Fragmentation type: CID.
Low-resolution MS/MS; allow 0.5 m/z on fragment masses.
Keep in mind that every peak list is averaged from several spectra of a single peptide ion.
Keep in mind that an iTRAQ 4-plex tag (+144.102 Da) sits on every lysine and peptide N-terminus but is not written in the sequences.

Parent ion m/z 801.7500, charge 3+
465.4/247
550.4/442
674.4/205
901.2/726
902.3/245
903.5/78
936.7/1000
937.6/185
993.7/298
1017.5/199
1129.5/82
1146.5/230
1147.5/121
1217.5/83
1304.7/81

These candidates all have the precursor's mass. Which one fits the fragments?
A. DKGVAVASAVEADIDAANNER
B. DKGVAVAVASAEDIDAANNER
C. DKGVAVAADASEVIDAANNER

It is B, DKGVAVAVASAEDIDAANNER.

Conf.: high, 99%
Annotated peaks: b7++ at 465.4; b9++ at 550.4; y6+ at 674.4; b16++ at 901.2; b17++ or y19++ at 936.7; b18++ at 993.7; y9+ at 1017.5; y10-NH3+ at 1129.5; y10+ at 1146.5; y10+ M+1 at 1147.5; y11+ at 1217.5; y12+ at 1304.7